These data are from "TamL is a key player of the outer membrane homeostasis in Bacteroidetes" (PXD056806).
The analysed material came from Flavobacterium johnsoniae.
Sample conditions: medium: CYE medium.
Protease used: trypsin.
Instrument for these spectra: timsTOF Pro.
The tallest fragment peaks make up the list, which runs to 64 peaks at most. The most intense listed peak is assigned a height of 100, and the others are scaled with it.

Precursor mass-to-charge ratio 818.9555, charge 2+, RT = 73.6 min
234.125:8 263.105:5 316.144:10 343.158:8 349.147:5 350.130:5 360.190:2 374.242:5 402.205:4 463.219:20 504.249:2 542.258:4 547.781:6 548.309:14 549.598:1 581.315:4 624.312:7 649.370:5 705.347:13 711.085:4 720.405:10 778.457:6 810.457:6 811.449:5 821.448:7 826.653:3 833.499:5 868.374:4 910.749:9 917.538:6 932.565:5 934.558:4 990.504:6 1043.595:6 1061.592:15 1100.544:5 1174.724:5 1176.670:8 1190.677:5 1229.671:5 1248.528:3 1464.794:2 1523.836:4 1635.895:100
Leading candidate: ISDFIEVLSNKPFK, fairly confident
Chemical formula: C77H121N17O22; Precursor error: +5.6 ppm; Share of listed intensity explained: 22%; Backbone bonds with an ion: 6 of 13; Observed mass: 1635.896 Da; Stretches of unproven order: S2-F4, S9-K14
Peak identities:
mz,ion
463.219,b4
705.347,b6
720.405,y6
833.499,y7
932.565,y8
1043.595,y9-H2O
1061.592,y9
1100.544,b10-H2O
1523.836,y13